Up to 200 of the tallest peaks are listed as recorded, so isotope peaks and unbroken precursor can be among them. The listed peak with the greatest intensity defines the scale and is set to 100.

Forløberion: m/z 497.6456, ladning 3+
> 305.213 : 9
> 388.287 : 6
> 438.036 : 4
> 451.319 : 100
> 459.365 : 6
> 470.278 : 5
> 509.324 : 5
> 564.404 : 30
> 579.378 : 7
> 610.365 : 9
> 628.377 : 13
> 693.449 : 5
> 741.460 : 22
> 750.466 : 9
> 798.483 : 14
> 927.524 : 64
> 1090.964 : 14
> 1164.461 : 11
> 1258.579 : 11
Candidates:
#1 RLGLSTLGELK(tmtpro) [almost certain]
Modified residues: a TMTpro tag on K11; Backbone bonds with an ion: 5 of 10; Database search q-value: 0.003; Protein: Tumor protein D54 (TPD52L2, O43399); Protein's organism: Homo sapiens; Residues whose order the peaks leave open: R1-T6
Marked peaks: 305.213 (whole tag), 451.319 (y1+), 564.404 (y2+), 610.365 (b6-H2O+), 628.377 (b6+), 693.449 (y3+), 741.460 (b7+), 750.466 (y4+), 798.483 (b8+), 927.524 (b9+)

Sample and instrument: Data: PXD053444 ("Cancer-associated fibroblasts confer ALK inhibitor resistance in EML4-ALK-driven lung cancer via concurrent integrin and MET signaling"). Sample species: Homo sapiens. Sample conditions: run type: fraction series; extract: whole proteome (no phospho-enrichment); tmt channels: vehicle (DMSO) or ALK inhibitor (AL1), monoculture or coculture with fibroblasts, 4 replicates each; fraction: 16. Digestion enzyme: trypsin. The peptides were measured on Q Exactive.